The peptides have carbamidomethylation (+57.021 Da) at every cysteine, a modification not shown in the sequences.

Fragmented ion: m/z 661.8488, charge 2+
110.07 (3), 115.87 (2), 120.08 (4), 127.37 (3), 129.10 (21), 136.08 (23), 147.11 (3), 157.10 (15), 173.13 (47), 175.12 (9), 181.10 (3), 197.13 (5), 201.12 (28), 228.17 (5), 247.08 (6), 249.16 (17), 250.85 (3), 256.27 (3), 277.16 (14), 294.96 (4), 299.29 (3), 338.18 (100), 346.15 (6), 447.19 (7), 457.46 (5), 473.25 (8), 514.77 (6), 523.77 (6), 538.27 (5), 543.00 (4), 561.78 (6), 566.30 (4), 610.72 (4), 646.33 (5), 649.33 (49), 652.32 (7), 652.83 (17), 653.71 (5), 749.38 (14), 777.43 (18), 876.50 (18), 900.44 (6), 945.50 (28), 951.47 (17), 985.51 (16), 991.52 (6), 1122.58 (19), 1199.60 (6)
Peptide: TVMDVKPVDYR - 99%
Modified residues: none; Formula: C58H95N15O18S; Bonds covered: 7 of 10; Protein match: Replication protein A 70 kDa DNA-binding subunit (RPA1, P27694); Organism: Homo sapiens; Order taken from the database: T1-V2, P7-D9
Explained peaks:
  338.18 y2
  649.33 y5
  173.13 a2
  201.12 b2
  136.08 immonium Y
  1122.58 y9
  876.50 y7
  777.43 y6
  985.51 b9
  175.12 y1
  447.19 b4
  346.15 int(VMD)
  561.78 y9^2+
  991.52 y8
  247.08 int(MD)
  197.13 int(PV)
  228.17 int(VK)

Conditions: Origin (species): Homo sapiens. Acquired with HCD fragmentation.